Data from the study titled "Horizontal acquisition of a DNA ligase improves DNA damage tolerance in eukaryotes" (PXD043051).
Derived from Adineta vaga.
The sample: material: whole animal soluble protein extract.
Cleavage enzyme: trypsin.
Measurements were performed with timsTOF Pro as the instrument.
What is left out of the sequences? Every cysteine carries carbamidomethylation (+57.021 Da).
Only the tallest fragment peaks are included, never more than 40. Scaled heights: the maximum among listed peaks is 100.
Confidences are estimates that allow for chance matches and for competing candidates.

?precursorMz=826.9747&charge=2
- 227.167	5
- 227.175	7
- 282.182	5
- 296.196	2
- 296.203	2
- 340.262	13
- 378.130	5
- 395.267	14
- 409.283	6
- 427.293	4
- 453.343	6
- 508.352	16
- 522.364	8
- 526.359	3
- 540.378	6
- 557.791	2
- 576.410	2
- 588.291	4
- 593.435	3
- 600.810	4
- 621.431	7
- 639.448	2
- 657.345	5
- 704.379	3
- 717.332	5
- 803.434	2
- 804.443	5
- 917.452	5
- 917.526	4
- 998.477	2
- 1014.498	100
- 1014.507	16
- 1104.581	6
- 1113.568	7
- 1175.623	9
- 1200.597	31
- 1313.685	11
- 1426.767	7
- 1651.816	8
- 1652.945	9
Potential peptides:
1. LLLISVPSIEHEFR: 50%
2. LLIISVPSIEHEFR: 50%
Fragment assignments under the best match:
* 588.29 = y4+
* 717.33 = y5+
* 917.45 = y7+
* 1014.50 = y8+
* 1113.57 = y9+
* 1200.60 = y10+
* 600.81 = y10++
* 1313.69 = y11+
* 657.35 = y11++
* 1426.77 = y12+
* 227.18 = b2+
* 340.26 = b3+
* 453.34 = b4+
* 540.38 = b5+
* 639.45 = b6+
* 522.36 = b5-H2O+
* 621.43 = b6-H2O+
* 1652.95 = precursor+
* 427.29 = int LLIS